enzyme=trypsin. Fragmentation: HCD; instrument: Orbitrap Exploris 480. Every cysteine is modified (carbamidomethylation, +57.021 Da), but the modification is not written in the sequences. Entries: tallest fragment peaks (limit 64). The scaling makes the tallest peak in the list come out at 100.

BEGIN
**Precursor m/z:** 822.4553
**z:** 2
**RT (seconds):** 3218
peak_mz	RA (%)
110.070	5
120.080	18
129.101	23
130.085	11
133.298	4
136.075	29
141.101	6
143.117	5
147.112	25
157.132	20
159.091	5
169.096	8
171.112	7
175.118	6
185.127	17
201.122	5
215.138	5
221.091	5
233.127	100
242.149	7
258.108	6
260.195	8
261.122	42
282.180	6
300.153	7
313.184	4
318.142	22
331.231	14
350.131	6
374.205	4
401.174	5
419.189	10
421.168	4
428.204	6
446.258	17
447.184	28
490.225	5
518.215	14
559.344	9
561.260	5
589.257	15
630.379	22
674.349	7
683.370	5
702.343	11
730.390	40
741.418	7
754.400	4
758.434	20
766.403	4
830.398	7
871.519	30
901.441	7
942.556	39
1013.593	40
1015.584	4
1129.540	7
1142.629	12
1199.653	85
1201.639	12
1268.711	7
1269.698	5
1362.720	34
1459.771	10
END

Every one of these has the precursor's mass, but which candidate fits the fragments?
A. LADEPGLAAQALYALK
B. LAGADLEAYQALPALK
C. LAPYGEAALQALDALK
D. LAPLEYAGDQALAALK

LAPYGEAALQALDALK, option C. Count the b and y ions that match: 7 for A, 8 for B, 18 for C and 9 for D.

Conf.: very high
Marked peaks: 147.112 y1; 260.195 y2; 331.231 y3; 446.258 y4; 559.344 y5; 630.379 y6; 758.434 y7; 871.519 y8; 942.556 y9; 1013.593 y10; 1142.629 y11; 1199.653 y12; 1362.720 y13; 1459.771 y14; 730.390 y14(2+); 185.127 b2; 282.180 b3; 702.343 b7; 129.101 y1-H2O; 130.085 y1-NH3; 157.132 a2; 674.349 a7; 141.101 internal AP-CO; 169.096 internal AP; 221.091 internal YG; 233.127 internal PY-CO; 242.149 internal LQ; 258.108 internal GEA; 261.122 internal PY; 300.153 internal ALD; 313.184 internal ALQ; 318.142 internal PYG; 350.131 internal YGE; 421.168 internal YGEA; 447.184 internal PYGE; 589.257 internal PYGEAA; 136.075 imm(Y)